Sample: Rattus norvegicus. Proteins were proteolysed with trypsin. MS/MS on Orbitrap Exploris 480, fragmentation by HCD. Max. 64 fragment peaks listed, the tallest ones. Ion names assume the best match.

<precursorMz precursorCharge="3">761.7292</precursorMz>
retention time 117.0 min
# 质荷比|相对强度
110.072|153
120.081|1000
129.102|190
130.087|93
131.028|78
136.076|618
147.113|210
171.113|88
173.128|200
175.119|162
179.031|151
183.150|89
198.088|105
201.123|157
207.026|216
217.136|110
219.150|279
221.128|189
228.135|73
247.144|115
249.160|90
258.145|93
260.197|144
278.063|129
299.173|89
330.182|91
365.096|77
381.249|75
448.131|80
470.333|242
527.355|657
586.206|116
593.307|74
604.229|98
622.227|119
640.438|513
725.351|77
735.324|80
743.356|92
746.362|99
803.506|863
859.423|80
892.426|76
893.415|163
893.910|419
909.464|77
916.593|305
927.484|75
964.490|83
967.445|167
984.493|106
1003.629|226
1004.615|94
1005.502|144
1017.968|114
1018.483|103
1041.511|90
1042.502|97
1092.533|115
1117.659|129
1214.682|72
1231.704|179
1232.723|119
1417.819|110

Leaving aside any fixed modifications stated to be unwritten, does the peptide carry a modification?
Yes, report methylthio (MMTS) blocking on C2.

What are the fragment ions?
y1 +K (147.113); y2 +L (260.197); y4 +PI (470.333); y5 +G (527.355); y6 +L (640.438); y7 +Y (803.506); y8 +L (916.593); y9 +S (1003.629); y10 +N (1117.659); y11 +N (1231.704); y13 +SV (1417.819); b2 +GC(mmts) (207.026); b3 +A (278.063); b4 +S (365.096); b7 +TGV (622.227); b8 +I (735.324); y1-H2O (129.102); y1-NH3 (130.087); y11-NH3 (1214.682); b5-H2O (448.131); b7-H2O (604.229); a2 (179.031); LG internal (171.113); SL-CO internal (173.128); SL internal (201.123); TGV internal (258.145); LGPI internal (381.249); immonium Y (136.076)

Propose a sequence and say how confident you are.
GC(mmts)ASTGVIMSVNNSLYLGPILK 99%

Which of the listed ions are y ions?
y1, y2, y4, y5, y6, y7, y8, y9, y10, y11 and y13.

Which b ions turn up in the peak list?
b2, b3, b4, b7 and b8.

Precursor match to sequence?
The theoretical value, m/z 761.7230, yields a relative error of +8.1 ppm.